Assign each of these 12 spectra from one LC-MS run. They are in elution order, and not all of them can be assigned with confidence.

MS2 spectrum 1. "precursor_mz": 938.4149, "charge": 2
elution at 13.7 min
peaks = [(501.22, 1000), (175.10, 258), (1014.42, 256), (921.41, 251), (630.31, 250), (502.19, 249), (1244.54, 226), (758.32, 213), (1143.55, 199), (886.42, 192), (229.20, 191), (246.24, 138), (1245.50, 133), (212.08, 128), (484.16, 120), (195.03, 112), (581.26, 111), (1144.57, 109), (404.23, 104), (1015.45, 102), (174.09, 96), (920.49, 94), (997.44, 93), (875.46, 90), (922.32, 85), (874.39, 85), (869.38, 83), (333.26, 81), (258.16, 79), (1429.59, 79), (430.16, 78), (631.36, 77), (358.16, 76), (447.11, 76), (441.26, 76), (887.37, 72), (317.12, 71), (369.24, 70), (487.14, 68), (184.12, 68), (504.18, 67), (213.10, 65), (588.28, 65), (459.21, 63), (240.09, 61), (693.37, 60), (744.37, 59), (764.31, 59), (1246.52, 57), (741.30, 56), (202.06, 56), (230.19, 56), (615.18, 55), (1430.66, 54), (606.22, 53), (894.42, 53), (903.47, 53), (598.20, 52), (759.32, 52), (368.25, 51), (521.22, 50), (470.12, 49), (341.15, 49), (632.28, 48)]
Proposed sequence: NNW[Dioxidation]GQTEQQQEPSAAR
ID confidence: 0.90
Also possible: none
Modified residues: dioxidation on W3 | Molecular formula: C75H114N26O31 | Protein: ATP-dependent protease ATPase subunit HslU (hslU, P0A6H6) | Organism: Escherichia coli | Order not fixed by the main ion series: N1-W3
Identified fragments:
175.10 → y1
212.08 → b2-NH3
229.20 → b2 or y2-NH3
246.24 → y2
317.12 → y3
404.23 → y4
430.16 → b3-NH3
447.11 → b3
484.16 → y5-NH3
487.14 → b4-NH3
501.22 → y5
502.19 → y5 iso1
504.18 → b4
615.18 → b5-NH3
630.31 → y6
631.36 → y6 iso1
741.30 → y7-NH3
758.32 → y7
759.32 → y7 iso1
869.38 → y8-NH3
886.42 → y8
887.37 → y8 iso1
997.44 → y9-NH3
1014.42 → y9
1015.45 → y9 iso1
1143.55 → y10
1144.57 → y10 iso1
1244.54 → y11
1245.50 → y11 iso1
1246.52 → b10
1429.59 → y13
1430.66 → y13 iso1

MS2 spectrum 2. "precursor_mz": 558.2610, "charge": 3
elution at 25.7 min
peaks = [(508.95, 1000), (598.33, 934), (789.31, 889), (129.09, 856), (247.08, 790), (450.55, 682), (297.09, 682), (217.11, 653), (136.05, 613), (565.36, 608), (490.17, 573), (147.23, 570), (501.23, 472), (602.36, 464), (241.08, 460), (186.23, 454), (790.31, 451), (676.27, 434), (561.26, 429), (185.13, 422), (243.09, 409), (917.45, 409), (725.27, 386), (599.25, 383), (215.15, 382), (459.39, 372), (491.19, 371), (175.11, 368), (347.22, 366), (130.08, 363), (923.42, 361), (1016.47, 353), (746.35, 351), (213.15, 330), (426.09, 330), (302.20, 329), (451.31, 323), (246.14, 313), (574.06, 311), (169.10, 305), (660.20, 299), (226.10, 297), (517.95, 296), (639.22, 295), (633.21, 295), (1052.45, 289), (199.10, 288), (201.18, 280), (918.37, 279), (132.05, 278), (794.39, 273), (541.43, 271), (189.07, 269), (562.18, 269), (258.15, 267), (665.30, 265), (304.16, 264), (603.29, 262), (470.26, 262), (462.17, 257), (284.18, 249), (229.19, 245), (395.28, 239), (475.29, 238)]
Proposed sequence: QYSELEEEW[Trp->Kynurenin]KAEK
ID confidence: 0.90
Also possible: none
Modified residues: oxidation to kynurenine on W9 | Molecular formula: C73H109N17O28 | Protein: Chaperone protein ClpB (clpB, P63285) | Organism: Escherichia coli | Order not fixed by the main ion series: Q1-L5, A11-E12
Identified fragments:
129.09 → y1-H2O
136.05 → Y immonium
147.23 → y1
258.15 → y2-H2O
347.22 → y3
462.17 → y7 2+
475.29 → y4
517.95 → y8-H2O 2+
665.30 → y5
794.39 → y6
923.42 → y7
1052.45 → y8

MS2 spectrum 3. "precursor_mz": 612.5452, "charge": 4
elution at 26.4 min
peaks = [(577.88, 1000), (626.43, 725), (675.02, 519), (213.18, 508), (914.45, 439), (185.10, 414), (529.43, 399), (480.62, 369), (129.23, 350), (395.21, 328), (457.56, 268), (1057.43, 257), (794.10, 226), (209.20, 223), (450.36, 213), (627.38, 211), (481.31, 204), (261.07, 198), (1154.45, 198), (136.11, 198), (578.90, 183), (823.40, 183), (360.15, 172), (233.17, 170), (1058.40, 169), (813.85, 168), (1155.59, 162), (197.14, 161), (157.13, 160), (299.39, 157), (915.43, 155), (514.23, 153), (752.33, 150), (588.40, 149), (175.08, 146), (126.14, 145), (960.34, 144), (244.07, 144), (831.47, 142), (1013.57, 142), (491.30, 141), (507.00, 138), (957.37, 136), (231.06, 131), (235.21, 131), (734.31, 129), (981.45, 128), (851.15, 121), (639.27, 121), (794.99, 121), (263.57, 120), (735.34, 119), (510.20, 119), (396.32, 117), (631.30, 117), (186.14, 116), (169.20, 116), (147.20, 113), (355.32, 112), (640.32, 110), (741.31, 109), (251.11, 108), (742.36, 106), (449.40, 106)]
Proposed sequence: DDQGGLKQDAAPPPPHAIEDGYR
ID confidence: 0.99
Also possible: none
Modified residues: none | Molecular formula: C105H159N31O37 | Protein: Uncharacterized protein YdeI (ydeI, P31130) | Organism: Escherichia coli | Order not fixed by the main ion series: Q3-D9, G21-Y22
Identified fragments:
136.11 → Y immonium
157.13 → y1-H2O
175.08 → y1
231.06 → b2
395.21 → y3
396.32 → y3 iso1
450.36 → y12 3+
480.62 → y8 2+
510.20 → y4
529.43 → y9 2+
577.88 → y10 2+
626.43 → y11 2+
639.27 → y5
675.02 → y12 2+
752.33 → y6
823.40 → y7
957.37 → b9
960.34 → y8
1057.43 → y9
1058.40 → y9 iso1
1154.45 → y10
1155.59 → y10 iso1

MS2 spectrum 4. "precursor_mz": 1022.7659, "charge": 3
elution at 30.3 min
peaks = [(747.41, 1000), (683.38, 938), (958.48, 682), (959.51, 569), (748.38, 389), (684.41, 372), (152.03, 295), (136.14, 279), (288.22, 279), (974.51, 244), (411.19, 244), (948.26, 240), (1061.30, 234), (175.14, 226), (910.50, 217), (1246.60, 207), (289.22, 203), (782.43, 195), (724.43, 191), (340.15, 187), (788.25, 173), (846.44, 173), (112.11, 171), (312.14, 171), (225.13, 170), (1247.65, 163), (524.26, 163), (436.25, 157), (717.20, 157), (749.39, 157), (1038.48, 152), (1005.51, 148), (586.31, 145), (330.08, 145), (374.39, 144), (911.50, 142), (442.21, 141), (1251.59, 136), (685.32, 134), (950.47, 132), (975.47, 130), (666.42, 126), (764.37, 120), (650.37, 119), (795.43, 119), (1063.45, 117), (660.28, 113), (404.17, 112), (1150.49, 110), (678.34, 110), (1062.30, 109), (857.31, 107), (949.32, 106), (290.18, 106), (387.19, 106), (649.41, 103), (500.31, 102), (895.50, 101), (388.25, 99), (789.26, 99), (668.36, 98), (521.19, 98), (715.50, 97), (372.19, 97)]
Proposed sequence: SC[Carbamidomethyl]GHC[Carbamidomethyl]DAC[Carbamidomethyl]ISGNQINC[Carbamidomethyl]EQGAVPTIM[Oxidation]NR at M+1
ID confidence: 0.95
Also possible: none
Modified residues: carbamidomethylation on C2, carbamidomethylation on C5, carbamidomethylation on C8, carbamidomethylation on C16 and oxidation on M25 | Molecular formula: C118H193N41O45S5 | Protein: Aldehyde reductase Ahr (ahr, P27250) | Organism: Escherichia coli | Order not fixed by the main ion series: S1-H4, C5-D6, S10-N12, I14-Q18, G19-A20, T23-I24
Identified fragments:
175.14 → y1
289.22 → y2
374.39 → y6 2+
436.25 → y3
442.21 → b4
650.37 → y5
660.28 → b12 2+
715.50 → b13-H2O 2+
717.20 → b6
724.43 → b13 2+
747.41 → y6
748.38 → y6 iso1
788.25 → b7
789.26 → b7 iso1
846.44 → y7
948.26 → b8
949.32 → b8 iso1
974.51 → y9
975.47 → y9 iso1
1061.30 → b9
1062.30 → b9 iso1

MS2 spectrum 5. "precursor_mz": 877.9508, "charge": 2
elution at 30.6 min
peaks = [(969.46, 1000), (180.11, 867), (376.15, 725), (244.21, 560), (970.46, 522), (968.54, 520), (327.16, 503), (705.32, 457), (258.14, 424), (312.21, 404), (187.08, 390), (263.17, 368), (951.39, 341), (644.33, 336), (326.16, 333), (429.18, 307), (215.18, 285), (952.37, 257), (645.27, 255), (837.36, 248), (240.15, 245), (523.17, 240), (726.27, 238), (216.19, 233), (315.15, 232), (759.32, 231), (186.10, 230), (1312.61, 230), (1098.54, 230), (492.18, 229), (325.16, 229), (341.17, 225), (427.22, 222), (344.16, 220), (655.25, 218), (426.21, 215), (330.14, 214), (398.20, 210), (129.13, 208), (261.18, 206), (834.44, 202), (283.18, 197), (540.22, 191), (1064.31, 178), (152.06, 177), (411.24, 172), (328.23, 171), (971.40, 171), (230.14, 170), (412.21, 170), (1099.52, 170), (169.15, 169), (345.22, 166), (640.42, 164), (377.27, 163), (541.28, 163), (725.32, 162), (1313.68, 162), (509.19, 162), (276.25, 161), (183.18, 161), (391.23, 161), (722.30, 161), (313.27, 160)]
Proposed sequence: ANTGVTLEPIN[Deamidated]SQNAPK
ID confidence: 0.50
Also possible: ANTGVTLEPINSQ[Deamidated]NAPK (confidence 0.45)
Protein: Glutamate/gamma-aminobutyrate antiporter (gadC, P58229) | Organism: Escherichia coli
Identified fragments for the first candidate:
129.13 → y1-H2O
169.15 → b2-NH3
186.10 → b2
244.21 → y2
315.15 → y3
326.16 → b4-H2O
327.16 → b4-NH3
344.16 → b4
411.24 → y4-H2O
426.21 → b5-NH3
429.18 → y4
540.22 → y5-NH3
640.42 → b7-NH3
644.33 → y6
759.32 → y7
969.46 → y9
970.46 → y9 iso1
1098.54 → y10
1099.52 → y10 iso1
1312.61 → y12
1313.68 → y12 iso1

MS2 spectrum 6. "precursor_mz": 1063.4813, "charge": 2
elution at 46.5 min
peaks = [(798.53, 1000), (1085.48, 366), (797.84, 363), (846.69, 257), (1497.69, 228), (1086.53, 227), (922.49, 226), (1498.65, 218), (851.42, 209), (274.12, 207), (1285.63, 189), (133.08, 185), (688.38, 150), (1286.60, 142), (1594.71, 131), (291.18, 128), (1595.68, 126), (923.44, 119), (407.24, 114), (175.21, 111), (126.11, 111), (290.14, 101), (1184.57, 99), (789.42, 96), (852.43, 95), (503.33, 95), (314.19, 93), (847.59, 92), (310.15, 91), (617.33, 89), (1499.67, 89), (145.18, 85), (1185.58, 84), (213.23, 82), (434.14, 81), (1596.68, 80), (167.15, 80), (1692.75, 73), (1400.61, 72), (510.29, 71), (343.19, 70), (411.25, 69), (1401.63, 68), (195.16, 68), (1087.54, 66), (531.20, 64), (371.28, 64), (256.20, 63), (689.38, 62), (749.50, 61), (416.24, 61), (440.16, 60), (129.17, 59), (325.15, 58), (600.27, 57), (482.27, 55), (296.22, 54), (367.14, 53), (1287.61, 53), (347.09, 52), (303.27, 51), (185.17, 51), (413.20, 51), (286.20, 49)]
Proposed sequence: SGEC[Carbamidomethyl]PPPDTVYAYANSLQR at M+1
ID confidence: 0.80
Also possible: none
Identified fragments:
145.18 → b2
175.21 → y1
256.20 → b3-H2O
274.12 → b3
286.20 → y2-NH3
303.27 → y2
416.24 → y3
434.14 → b4
503.33 → y4
531.20 → b5
617.33 → y5
688.38 → y6
689.38 → y6 iso1
749.50 → y13 2+
797.84 → y14 2+
846.69 → y15 2+
851.42 → y7
852.43 → y7 iso1
922.49 → y8
923.44 → y8 iso1
1085.48 → y9
1086.53 → y9 iso1
1184.57 → y10
1185.58 → y10 iso1
1285.63 → y11
1286.60 → y11 iso1
1400.61 → y12
1401.63 → y12 iso1
1497.69 → y13
1498.65 → y13 iso1
1594.71 → y14
1595.68 → y14 iso1
1692.75 → b16-NH3

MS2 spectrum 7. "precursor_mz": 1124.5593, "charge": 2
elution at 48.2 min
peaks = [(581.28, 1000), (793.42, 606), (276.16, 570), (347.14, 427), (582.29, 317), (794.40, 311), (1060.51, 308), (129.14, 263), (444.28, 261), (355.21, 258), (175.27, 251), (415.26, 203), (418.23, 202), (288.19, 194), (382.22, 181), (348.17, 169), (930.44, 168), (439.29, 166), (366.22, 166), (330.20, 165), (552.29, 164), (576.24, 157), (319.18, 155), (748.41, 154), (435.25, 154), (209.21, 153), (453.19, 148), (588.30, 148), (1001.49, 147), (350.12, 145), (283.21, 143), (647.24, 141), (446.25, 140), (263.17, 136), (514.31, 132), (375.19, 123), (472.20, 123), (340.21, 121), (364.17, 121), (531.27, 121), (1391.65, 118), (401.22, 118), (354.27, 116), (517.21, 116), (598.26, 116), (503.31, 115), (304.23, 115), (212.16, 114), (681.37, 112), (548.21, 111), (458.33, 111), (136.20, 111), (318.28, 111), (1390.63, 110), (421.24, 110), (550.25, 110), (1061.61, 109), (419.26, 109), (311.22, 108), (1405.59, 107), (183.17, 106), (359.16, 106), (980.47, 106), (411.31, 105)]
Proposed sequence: AGM[Oxidation]AVGLAGLFIEAHPDPEHAK at M+1
ID confidence: 0.99
Also possible: none
Modified residues: oxidation on M3 | Molecular formula: C100H155N27O30S | Protein: 2-dehydro-3-deoxyphosphooctonate aldolase (kdsA, Q8XDE7) | Organism: Escherichia coli | Order not fixed by the main ion series: A1-G2, L7-L10, F11-E13, P16-D17, P18-E19, H20-K22
Identified fragments:
129.14 → b2 or y1-H2O
276.16 → b3
319.18 → a4
347.14 → b4
355.21 → y3
418.23 → a5
446.25 → b5
503.31 → b6
581.28 → y5
582.29 → y5 iso1
588.30 → a7
598.26 → b7-H2O
793.42 → y7
794.40 → y7 iso1
930.44 → y8
1001.49 → y9
1060.51 → y20 2+
1390.63 → y12
1391.65 → y12 iso1

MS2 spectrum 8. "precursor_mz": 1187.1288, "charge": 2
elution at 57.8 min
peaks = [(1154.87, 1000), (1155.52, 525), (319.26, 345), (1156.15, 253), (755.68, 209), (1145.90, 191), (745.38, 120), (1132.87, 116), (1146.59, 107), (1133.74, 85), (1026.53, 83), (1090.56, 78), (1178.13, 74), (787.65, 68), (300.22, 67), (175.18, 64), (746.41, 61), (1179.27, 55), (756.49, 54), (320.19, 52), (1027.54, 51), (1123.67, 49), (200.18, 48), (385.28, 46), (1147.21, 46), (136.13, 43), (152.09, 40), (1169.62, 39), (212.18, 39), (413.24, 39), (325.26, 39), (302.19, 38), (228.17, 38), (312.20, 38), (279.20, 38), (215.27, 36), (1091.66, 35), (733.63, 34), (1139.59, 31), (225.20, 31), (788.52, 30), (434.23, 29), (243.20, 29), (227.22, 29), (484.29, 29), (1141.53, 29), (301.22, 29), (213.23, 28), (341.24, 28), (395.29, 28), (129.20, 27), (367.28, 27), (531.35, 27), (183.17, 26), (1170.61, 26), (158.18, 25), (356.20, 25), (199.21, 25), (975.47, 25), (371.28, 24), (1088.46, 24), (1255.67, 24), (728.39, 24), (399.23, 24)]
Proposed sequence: ELGLVATDTLRLPM[Oxidation]TPITDSGR at M+1
ID confidence: 0.90
Also possible: none
Modified residues: oxidation on M14 | Molecular formula: C101H174N28O35S | Protein: 4-hydroxy-tetrahydrodipicolinate synthase (dapA, P63944) | Organism: Escherichia coli | Order not fixed by the main ion series: E1-L2, V5-R11, P13-T15, P16-T18, S20-G21
Identified fragments:
158.18 → y1-NH3
175.18 → y1
225.20 → b2-H2O
243.20 → b2
300.22 → b3
302.19 → y3-NH3
319.26 → y3
385.28 → a4
395.29 → b4-H2O
413.24 → b4
434.23 → y4
484.29 → a5
745.38 → y7
746.41 → y7 iso1
975.47 → y9-H2O
1090.56 → y10
1091.66 → y10 iso1
1169.62 → b11
1170.61 → b11 iso1

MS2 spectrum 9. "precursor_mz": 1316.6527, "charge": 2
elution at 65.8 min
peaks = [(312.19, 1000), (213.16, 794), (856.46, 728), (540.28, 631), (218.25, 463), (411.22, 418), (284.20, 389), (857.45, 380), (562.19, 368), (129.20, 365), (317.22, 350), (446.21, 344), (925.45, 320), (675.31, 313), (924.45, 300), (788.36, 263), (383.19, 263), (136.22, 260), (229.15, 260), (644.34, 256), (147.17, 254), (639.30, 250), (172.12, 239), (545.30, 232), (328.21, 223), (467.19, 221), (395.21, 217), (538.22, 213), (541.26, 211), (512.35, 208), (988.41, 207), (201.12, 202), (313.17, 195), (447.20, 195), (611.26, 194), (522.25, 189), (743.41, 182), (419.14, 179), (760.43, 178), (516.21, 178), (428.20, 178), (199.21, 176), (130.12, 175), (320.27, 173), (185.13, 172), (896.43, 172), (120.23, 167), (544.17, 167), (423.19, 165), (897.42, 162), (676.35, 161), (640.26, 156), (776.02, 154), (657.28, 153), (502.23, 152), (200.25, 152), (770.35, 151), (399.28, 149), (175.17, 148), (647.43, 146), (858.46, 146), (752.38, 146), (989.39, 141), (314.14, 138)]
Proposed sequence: FGM[Oxidation]DVTLAHPEGYDLIPDVVEVAK at M+1
ID confidence: 0.90
Also possible: none
Modified residues: oxidation on M3 | Molecular formula: C119H183N27O38S | Order not fixed by the main ion series: F1-D4, V5-H9, P10-I16, P17-D18
Identified fragments:
147.17 → y1
201.12 → y2-NH3
218.25 → y2
317.22 → y3
428.20 → y4-H2O
446.21 → y4
467.19 → b4
538.22 → a5
545.30 → y5
639.30 → a6
644.34 → y6
752.38 → a7
856.46 → y8
857.45 → y8 iso1
988.41 → b9
989.39 → b9 iso1

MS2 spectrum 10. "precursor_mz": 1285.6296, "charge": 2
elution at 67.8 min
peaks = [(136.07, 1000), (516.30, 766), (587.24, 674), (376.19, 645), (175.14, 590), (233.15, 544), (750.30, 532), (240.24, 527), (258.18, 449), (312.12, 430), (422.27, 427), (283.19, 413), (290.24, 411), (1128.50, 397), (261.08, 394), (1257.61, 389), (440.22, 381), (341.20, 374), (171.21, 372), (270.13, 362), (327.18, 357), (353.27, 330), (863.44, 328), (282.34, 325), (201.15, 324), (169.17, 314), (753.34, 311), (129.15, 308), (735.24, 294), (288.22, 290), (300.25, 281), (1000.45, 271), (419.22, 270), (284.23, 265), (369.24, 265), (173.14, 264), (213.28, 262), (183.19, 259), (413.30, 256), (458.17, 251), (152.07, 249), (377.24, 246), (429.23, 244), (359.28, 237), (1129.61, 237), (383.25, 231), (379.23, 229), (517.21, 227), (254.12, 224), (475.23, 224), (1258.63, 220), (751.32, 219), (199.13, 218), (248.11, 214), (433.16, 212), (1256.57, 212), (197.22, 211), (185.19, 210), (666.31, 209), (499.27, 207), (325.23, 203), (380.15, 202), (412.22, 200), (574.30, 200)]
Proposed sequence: M[Oxidation]IDYTAAGFTLLQGAHLYAPEDR at M+1
ID confidence: 0.98
Also possible: none
Modified residues: oxidation on M1 | Molecular formula: C115H173N29O36S | Protein: Isoaspartyl dipeptidase (iadA, P39377) | Organism: Escherichia coli | Order not fixed by the main ion series: M1-I2, Y4-L12, G14-A15
Identified fragments:
136.07 → Y immonium
175.14 → y1
233.15 → a2
261.08 → b2
290.24 → y2
376.19 → b3
419.22 → y3
499.27 → y4-NH3
516.30 → y4
517.21 → y4 iso1
587.24 → y5
750.30 → y6
751.32 → y6 iso1
863.44 → y7
1000.45 → y8
1128.50 → y10
1129.61 → y10 iso1
1256.57 → y11

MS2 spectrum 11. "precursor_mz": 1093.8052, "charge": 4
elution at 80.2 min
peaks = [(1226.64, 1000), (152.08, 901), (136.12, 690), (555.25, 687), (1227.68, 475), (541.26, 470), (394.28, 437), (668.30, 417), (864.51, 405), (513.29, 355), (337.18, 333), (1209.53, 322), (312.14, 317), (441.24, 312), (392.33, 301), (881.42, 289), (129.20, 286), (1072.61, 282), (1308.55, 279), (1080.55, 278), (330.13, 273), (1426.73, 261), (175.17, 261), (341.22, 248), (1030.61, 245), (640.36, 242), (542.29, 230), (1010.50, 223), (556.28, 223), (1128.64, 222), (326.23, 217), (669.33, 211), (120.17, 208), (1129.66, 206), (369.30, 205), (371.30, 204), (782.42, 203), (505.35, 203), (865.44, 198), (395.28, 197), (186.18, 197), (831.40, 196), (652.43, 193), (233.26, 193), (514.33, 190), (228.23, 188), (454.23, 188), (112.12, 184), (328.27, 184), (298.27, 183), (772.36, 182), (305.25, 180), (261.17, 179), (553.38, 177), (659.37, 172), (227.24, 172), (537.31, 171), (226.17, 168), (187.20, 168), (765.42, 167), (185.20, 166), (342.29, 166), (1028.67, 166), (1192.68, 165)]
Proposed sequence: EPQGFVADATINTPNGVLVASGKHEDM[Oxidation]YTAINELINKLER at M+1
ID confidence: 0.35
Also possible: EPQGFVADATINTPN[Deamidated]GVLVASGKHEDM[Oxidation]YTAINELINKLER (confidence 0.15)
Identified fragments for the first candidate:
120.17 → F immonium
136.12 → Y immonium
175.17 → y1
227.24 → b2
337.18 → b3-H2O
394.28 → b4-H2O
541.26 → b5-H2O
640.36 → b6-H2O
659.37 → y5
772.36 → y6
1128.64 → y9
1226.64 → b12-NH3
1227.68 → b12-NH3 iso1

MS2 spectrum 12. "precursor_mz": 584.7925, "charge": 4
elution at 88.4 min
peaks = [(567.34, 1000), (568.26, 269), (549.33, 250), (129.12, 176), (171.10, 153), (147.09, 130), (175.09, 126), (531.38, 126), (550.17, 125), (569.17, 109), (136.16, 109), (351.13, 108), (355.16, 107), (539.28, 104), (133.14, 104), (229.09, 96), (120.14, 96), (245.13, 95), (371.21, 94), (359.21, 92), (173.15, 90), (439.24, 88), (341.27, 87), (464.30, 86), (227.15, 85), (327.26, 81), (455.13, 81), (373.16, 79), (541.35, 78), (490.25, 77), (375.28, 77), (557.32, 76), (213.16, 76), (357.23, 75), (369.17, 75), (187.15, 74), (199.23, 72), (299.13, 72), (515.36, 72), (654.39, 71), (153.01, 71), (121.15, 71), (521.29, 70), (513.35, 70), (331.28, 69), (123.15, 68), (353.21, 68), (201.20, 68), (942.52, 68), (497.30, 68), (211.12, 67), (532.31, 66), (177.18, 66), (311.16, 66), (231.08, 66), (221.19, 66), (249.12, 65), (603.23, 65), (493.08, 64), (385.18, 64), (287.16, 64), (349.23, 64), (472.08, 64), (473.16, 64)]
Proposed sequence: M[Oxidation]KVDIDTSDKLYADAW[Trp->Kynurenin]LGFK
ID confidence: 0.40
Also possible: none
Identified fragments:
120.14 → F immonium
129.12 → y1-H2O
136.16 → Y immonium
147.09 → y1
351.13 → y3
357.23 → b3-H2O
375.28 → b3
439.24 → y11 3+
464.30 → y4
490.25 → b4
603.23 → b5
654.39 → y5

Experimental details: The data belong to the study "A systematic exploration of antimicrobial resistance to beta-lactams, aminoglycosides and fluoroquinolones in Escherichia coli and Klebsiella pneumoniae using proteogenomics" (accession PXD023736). The biological material was derived from Escherichia coli. Clinical Escherichia coli and Klebsiella pneumoniae isolates were profiled by whole genome sequencing, broth microdilution susceptibility testing and shotgun proteomics to see which antimicrobial resistance proteins can be detected by LC-MS/MS and explain resistance to beta-lactams, aminoglycosides and fluoroquinolones. Protein abundances, including porins, were compared between resistant and susceptible isolates. Sample conditions: material: cell pellet; medium: Mueller-Hinton II broth; time: overnight culture. Protein digestion was performed with trypsin. Which instrument and fragmentation? Orbitrap Fusion Lumos and HCD. Expect fragment mass errors of up to 0.5 m/z.